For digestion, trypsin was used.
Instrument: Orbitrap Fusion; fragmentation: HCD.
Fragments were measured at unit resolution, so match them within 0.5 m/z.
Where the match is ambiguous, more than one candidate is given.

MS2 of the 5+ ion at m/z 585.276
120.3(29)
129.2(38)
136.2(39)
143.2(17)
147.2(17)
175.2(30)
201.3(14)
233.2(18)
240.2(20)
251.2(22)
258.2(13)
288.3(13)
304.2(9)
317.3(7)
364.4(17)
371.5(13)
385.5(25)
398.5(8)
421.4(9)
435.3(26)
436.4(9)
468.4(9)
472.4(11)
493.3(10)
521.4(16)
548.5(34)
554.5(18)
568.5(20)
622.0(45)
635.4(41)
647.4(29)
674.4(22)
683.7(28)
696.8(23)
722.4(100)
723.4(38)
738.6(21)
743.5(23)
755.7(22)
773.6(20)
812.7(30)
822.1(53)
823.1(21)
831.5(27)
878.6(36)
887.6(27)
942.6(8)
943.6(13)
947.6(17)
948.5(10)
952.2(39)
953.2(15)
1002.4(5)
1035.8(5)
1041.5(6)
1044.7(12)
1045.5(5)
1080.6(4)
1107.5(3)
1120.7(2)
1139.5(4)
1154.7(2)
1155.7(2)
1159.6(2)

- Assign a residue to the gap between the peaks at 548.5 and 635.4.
  With a residue mass of 87.0, serine (S) matches the gap of 86.9.

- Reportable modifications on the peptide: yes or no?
  No, nothing to report.

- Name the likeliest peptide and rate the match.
  NSFSGHDPQHHTIDSLEQGISSLMER
Confidence: 99%
Other contenders: nothing close

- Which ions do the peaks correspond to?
  175.2 -> y1, 304.2 -> y2, 435.3 -> y3, 548.5 -> y4, 635.4 -> y5, 722.4 -> y6, 493.3 -> b5, 1107.5 -> b10, 887.6 -> b16 2+, 952.2 -> b17 2+, 1044.7 -> b19 2+, 696.8 -> b19 3+, 1080.6 -> y19-H2O 2+, 822.1 -> b15-H2O 2+, 878.6 -> b16-H2O 2+, 1035.8 -> b19-H2O 2+, 554.5 -> b10 2+ or b15 3+, 120.3 -> imm F, 436.4 -> y3 isotope, 723.4 -> y6 isotope

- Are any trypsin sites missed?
  The peptide contains none.